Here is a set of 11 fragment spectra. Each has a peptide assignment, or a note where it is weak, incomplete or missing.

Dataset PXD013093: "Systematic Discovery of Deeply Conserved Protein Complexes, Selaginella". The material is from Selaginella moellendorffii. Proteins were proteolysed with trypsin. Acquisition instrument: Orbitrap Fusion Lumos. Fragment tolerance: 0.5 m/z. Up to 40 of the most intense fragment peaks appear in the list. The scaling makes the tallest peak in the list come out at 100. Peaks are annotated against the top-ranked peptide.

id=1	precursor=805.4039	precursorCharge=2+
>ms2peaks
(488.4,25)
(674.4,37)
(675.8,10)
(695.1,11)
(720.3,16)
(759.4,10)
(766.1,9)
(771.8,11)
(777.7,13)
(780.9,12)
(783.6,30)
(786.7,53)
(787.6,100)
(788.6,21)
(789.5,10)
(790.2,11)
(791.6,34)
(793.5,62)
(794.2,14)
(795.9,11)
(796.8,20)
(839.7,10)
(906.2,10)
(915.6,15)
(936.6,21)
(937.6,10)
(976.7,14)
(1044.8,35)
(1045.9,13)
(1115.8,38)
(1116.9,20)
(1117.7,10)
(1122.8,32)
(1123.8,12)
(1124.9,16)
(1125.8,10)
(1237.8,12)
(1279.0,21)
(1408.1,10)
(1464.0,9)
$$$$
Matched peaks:
mz,ion
488.4,y_4
674.4,y_5 +W
787.6,y_6 +L
915.6,y_7 +Q
1044.8,y_8 +E
1115.8,y_9 +A
1279.0,y_10 +Y
936.6,b_8
1122.8,b_9 +W
1237.8,b_10 +D
1464.0,b_12 +LL
796.8,prec-H2O++
788.6,y_6 isotope
937.6,b_8 isotope
1045.9,y_8 isotope
1116.9,y_9 isotope
1123.8,b_9 isotope
Rank 1: MAEYAEQLWDLLK
Est. probability: 0.99
Other contenders: n/a

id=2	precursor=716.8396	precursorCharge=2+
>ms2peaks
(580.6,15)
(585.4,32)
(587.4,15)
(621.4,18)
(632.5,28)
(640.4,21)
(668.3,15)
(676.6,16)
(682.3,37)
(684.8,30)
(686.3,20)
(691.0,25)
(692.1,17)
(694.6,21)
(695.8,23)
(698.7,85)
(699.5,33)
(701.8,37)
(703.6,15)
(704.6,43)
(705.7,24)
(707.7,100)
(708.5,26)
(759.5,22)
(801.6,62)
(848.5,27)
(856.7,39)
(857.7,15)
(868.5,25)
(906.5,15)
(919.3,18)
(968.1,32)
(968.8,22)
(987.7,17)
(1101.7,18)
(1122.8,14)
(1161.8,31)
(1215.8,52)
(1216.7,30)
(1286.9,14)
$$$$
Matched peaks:
mz,ion
632.5,y_5
848.5,y_7 +TD
1161.8,y_10 +PTD
585.4,b_5
801.6,b_7 +TD
987.7,b_8 +W
1215.8,b_10 +LD
1286.9,b_11 +A
707.7,prec-H2O++
1216.7,b_10 isotope
Rank 1: RDPTDTDWLDAK
Est. probability: 0.99
Other contenders: n/a

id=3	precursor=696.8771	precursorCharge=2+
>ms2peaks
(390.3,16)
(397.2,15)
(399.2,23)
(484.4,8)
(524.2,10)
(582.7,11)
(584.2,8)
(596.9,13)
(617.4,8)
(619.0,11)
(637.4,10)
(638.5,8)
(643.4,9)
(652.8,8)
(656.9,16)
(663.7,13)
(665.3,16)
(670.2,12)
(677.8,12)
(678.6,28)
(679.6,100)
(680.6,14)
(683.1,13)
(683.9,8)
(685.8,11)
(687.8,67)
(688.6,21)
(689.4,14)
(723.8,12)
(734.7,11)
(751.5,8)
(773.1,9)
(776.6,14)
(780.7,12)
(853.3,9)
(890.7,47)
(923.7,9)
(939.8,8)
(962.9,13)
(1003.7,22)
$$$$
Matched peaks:
mz,ion
617.4,y_5
890.7,y_8 +DSA
1003.7,y_9 +I
390.3,b_3 +M[Oxidation]EL
776.6,b_7
923.7,b_8 +F
687.8,prec-H2O++
Rank 1: M[Oxidation]ELIDSAFPLLK
Est. probability: 0.90
Other contenders: n/a

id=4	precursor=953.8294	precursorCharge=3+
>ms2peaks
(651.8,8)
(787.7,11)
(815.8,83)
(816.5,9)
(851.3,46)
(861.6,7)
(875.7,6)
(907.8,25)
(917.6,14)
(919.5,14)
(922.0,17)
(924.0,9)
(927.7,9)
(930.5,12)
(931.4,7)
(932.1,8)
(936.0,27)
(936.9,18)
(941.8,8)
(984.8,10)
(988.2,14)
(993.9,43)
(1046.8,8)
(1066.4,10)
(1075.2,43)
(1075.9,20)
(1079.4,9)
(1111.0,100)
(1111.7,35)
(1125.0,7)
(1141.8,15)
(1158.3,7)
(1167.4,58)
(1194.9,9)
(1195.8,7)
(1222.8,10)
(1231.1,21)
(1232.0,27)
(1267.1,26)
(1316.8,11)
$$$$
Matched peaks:
mz,ion
815.8,y_15++
851.3,y_16++ +A
907.8,y_17++ +I
993.9,y_19++ +AT
1075.2,y_20++ +Y
1111.0,y_21++ +A
1167.4,y_22++ +I
1231.1,y_23++ +Q
1267.1,y_24++ +A
988.2,b_20++
1158.3,y_22-H2O++
Rank 1: DIVAQIAYATIAGDVIM[Oxidation]AAAYAHELPR
Est. probability: 0.90
Other contenders: n/a

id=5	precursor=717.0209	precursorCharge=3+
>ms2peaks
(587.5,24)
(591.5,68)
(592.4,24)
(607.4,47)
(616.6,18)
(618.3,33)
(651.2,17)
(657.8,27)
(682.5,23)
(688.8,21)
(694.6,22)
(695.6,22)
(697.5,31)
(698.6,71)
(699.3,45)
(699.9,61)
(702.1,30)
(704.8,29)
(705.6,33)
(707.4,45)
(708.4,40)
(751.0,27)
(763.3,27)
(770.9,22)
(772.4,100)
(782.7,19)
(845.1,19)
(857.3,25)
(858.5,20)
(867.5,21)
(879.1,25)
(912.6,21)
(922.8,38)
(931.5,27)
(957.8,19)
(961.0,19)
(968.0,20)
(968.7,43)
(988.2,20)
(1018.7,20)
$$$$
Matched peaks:
mz,ion
782.7,y_6
591.5,y_10++
772.4,y_13++ +PYT
1018.7,y_17++
607.4,b_5
867.5,b_7 +PY
968.7,b_8 +T
988.2,b_17++
922.8,b_16-H2O++
Rank 1: LGSYWPYTPSSQM[Oxidation]LYALR
Est. probability: 0.80
Other contenders: n/a

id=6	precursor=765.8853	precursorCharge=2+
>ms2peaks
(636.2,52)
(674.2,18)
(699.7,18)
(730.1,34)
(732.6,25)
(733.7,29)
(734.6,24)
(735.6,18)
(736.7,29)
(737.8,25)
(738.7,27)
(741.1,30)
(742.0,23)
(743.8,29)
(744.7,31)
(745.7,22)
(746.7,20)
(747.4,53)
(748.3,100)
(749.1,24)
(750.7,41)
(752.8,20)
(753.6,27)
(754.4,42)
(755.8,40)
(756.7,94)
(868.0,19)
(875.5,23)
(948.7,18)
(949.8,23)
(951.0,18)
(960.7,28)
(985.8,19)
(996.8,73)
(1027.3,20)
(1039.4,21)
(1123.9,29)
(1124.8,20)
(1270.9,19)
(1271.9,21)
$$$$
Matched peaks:
mz,ion
636.2,y_10++
756.7,prec-H2O++
Rank 1: FLFYDENSQLVR
Est. probability: 0.90
Other contenders: n/a

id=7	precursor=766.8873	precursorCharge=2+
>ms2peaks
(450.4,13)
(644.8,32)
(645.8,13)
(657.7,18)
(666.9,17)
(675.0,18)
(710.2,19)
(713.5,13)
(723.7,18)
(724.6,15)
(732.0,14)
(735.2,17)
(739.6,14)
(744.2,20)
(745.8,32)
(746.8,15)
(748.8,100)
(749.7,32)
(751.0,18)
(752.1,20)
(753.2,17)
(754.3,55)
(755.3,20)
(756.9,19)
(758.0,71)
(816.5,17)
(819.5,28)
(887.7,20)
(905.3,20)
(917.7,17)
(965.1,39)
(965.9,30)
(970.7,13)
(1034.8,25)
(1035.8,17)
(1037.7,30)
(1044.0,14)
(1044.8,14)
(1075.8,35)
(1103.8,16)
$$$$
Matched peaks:
mz,ion
816.5,y_8
917.7,y_9 +T
1075.8,y_11 +SA
1103.8,b_11
970.7,y_10-H2O
644.8,y_13++ or y_6
758.0,prec-H2O++
Rank 1: MNVLSATGDLTAPDK
Est. probability: 0.90
Other contenders: n/a

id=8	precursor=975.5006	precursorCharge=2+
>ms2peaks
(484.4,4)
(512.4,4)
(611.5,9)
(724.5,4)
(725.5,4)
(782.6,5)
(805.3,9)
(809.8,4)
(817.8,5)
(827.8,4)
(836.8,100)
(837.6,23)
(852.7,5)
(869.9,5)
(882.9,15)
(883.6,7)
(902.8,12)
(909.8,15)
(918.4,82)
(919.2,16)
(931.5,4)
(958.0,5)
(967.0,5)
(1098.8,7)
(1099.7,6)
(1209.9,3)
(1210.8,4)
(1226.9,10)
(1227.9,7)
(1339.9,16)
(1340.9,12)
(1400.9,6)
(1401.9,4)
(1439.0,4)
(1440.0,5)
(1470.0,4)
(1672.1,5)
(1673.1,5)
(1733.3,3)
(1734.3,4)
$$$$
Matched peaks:
mz,ion
782.6,y_7
883.6,y_8 +T
1098.8,y_10 +NT
1226.9,y_11 +Q
1339.9,y_12 +I
1439.0,y_13 +V
805.3,y_15++ +GL
869.9,y_16++ +E
918.4,y_17++ +P
512.4,b_5
611.5,b_6 +V
724.5,b_7 +I
852.7,b_8 +Q
817.8,b_15++
1733.3,b_16 +V
902.8,b_17++ +A
1209.9,y_11-NH3
484.4,a_5
1227.9,y_11 isotope
1340.9,y_12 isotope
1734.3,b_16 isotope
Rank 1: DPEGLVIQNTTHEQAVAK
Est. probability: 0.99
Other contenders: n/a

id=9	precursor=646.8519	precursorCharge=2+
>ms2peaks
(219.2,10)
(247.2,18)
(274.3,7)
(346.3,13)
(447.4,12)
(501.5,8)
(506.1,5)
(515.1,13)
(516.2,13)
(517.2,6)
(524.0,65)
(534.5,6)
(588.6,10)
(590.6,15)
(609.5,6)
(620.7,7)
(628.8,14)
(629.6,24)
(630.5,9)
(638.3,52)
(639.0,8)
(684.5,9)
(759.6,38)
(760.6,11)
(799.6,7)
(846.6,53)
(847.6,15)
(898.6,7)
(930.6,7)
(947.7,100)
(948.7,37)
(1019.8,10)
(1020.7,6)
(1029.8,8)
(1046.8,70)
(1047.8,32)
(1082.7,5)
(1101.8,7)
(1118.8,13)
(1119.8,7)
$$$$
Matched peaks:
mz,ion
274.3,y_2 +VR
501.5,y_4 +NL
588.6,y_5 +S
759.6,y_7 +NG
846.6,y_8 +S
947.7,y_9 +T
1046.8,y_10 +V
524.0,y_10++
247.2,b_2 +FV
346.3,b_3 +V
447.4,b_4 +T
534.5,b_5 +S
1019.8,b_10
1118.8,b_11 +V
930.6,y_9-NH3
1029.8,y_10-NH3
515.1,y_10-H2O++
1101.8,b_11-NH3
219.2,a_2
638.3,prec-H2O++
760.6,y_7 isotope
847.6,y_8 isotope
948.7,y_9 isotope
1020.7,b_10 isotope
1047.8,y_10 isotope
1119.8,b_11 isotope
Rank 1: FVVTSNGSNLVR
Est. probability: 0.99
Other contenders: n/a

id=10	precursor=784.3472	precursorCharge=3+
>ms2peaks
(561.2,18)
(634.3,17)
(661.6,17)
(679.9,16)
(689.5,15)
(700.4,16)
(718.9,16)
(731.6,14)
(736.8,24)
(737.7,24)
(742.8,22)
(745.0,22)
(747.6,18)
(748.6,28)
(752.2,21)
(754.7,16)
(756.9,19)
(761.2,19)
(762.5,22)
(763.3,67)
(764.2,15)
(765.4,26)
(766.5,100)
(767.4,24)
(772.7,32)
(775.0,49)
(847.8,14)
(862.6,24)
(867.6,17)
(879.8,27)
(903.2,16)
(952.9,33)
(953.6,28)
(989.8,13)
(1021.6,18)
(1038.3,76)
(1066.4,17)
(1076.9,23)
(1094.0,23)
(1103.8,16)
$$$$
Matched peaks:
mz,ion
748.6,y_6
862.6,y_7 +N
1076.9,y_9 +TL
879.8,y_15++
952.9,y_16++ +M[Oxidation]
1038.3,y_18++ +GL
766.5,b_7
731.6,y_6-NH3
767.4,b_7 isotope
Rank 1: M[Oxidation]EGLM[Oxidation]ATHDQETLNFFYGSK
Est. probability: 0.85
Other contenders: n/a

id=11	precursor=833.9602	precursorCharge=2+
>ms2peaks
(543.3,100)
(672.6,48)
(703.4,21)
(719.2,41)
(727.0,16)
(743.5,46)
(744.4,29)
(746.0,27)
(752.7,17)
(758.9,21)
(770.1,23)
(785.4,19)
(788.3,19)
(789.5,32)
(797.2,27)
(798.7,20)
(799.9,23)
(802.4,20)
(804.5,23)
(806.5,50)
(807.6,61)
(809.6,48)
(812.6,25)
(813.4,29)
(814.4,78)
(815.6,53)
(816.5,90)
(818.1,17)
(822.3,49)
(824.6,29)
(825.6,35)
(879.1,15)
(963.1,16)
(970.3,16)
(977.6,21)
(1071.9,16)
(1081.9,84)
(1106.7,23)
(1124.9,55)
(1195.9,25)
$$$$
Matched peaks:
mz,ion
543.3,y_5
672.6,y_6 +E
743.5,y_7 +A
1081.9,y_10 +PLQ
1195.9,y_11 +N
1124.9,b_11
977.6,b_10-H2O
1106.7,b_11-H2O
744.4,y_7 isotope
Rank 1: LIGSTNPLQAEPGTIR
Est. probability: 0.90
Other contenders: n/a